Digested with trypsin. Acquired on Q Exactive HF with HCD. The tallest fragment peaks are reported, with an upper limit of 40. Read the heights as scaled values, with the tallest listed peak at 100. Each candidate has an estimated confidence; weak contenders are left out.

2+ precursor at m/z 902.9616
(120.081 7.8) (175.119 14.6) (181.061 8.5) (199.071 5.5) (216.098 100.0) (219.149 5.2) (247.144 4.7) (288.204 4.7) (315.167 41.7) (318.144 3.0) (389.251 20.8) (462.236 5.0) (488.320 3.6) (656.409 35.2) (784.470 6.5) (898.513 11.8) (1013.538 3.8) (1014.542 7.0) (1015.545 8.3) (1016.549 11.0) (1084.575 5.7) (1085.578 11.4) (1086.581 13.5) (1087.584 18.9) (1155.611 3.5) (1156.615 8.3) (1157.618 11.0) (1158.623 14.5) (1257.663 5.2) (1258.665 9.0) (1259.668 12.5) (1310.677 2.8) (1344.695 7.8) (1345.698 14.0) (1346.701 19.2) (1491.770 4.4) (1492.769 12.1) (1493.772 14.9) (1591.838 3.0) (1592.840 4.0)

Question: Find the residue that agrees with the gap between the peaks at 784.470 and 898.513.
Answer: The observed gap, 114.043, agrees with the residue mass of asparagine (N), 114.043.

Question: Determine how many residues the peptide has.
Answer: The peptide has 17 residues.

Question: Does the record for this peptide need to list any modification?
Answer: Nope.

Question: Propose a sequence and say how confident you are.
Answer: SQVFSTAADNQPAVTIR
Estimated confidence: 0.99

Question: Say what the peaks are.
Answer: 120.081: imm. F | 175.119: y1 | 199.071: b2-NH3 | 216.098: b2 | 219.149: int VF-CO | 247.144: int VF | 288.204: y2 | 315.167: b3 | 389.251: y3 | 462.236: b4 | 488.320: y4 | 656.409: y6 | 784.470: y7 | 898.513: y8 | 1013.538: y9 | 1084.575: y10 | 1155.611: y11

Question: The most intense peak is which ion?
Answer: The peak at m/z 216.098 comes from b2, that is, the first 2 residues (SQ), charge 1+.